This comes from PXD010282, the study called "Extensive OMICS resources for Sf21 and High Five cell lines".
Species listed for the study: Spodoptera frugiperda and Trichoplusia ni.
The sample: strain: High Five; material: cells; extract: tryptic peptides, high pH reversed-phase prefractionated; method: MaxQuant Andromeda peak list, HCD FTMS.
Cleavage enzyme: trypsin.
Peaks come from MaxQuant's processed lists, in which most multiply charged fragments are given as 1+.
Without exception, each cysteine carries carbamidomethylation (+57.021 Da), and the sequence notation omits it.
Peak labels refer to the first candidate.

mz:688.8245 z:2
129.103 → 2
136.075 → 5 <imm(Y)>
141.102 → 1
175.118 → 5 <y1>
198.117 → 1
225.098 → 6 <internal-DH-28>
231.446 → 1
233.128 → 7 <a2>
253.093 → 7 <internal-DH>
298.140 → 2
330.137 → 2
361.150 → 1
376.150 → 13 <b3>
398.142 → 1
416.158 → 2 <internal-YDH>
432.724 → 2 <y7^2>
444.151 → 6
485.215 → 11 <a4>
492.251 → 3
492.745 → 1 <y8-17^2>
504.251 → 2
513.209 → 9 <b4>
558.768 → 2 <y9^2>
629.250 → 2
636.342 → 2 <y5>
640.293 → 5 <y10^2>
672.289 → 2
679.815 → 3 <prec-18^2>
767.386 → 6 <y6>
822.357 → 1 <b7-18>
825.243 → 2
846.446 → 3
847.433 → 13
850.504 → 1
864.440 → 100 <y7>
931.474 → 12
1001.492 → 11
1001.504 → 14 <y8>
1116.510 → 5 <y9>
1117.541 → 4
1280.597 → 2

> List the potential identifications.
PYDHPMVQAYR, 99%

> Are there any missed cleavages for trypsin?
Zero missed sites.

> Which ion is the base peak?
m/z 864.440 is assigned as y7, that is, the last 7 residues (PMVQAYR), charge 1+.

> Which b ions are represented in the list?
b3 and b4.